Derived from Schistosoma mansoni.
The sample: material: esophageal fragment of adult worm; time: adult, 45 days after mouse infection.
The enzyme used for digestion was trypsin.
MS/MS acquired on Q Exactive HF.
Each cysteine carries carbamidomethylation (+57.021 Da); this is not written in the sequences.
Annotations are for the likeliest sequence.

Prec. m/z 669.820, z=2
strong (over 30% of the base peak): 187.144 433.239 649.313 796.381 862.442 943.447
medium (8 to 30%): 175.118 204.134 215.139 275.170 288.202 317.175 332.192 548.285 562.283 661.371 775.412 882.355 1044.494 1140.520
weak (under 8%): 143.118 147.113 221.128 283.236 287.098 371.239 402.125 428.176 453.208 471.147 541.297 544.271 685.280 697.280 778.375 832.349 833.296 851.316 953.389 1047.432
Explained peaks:
| m/z | ion |
|---|---|
| 175.12 | y1 +R |
| 288.20 | y2 +L |
| 548.29 | y4 +ME |
| 661.37 | y5 +I |
| 775.41 | y6 +N |
| 862.44 | y7 +S |
Possible identities:
1. [Gln->pyro-Glu]-QTTYSNIMELR (high)
Theoretical neutral mass: 1337.6286 Da
Backbone bonds with an ion: 6 of 10
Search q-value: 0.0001
Observed mass: 1337.625 Da